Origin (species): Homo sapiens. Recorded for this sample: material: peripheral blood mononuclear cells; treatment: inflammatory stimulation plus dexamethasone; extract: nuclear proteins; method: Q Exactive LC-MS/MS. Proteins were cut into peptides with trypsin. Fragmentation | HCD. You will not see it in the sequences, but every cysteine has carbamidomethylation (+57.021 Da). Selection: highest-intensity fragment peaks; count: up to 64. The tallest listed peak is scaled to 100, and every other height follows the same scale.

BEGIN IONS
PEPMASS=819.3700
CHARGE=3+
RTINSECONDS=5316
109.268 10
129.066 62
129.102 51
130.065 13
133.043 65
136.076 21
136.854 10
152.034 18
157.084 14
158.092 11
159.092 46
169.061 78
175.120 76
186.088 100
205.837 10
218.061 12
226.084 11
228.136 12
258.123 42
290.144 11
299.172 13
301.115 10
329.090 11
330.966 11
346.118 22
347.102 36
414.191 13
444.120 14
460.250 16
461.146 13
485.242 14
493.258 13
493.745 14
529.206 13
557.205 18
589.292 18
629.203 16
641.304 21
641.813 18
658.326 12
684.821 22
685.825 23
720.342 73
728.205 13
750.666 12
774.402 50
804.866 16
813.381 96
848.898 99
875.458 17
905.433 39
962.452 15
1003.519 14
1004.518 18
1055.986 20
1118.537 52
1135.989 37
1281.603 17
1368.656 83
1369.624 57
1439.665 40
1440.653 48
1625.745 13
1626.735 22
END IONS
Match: GQCGENLAWASYDQTGKEVADR picked at isotope +1
Confidence: probable
Formula: C102H155N31O38S
Protein: Golgi-associated plant pathogenesis-related protein 1 (GLIPR2, Q9H4G4)
Observed mass: 2455.088 Da (M+1 peak)
Residues the ladder does not order: G1-Q2, G4-E5, G16-K17, V19-A20
Fragment matches:
  186.088 b2
  848.898 y15++
  813.381 y14++
  1368.656 y12
  169.061 b2-NH3
  175.120 y1
  720.342 y13++
  133.043 imm C(cam)
  1118.537 y10
  774.402 y7
  159.092 imm W
  258.123 int(AW)
  1439.665 y13
  905.433 y16++
  347.102 int(CGE)
  684.821 y12++
  1626.735 y14 M+1
  346.118 b3
  641.304 y11++
  136.076 imm Y
  589.292 y5
  1004.518 y9 M+1
  1281.603 y11
  875.458 y8
  629.203 b6-NH3
  460.250 y4
  804.866 y14-NH3++
  962.452 y17++
  1003.519 y9
  493.745 y9-NH3++
  493.258 y9-H2O++
  1625.745 y14
  299.172 int(NLA)
  461.146 int(CGEN)
  218.061 int(CG)
  228.136 int(NL)
  329.090 b3-NH3
  290.144 y2
  158.092 a2
  301.115 int(GEN)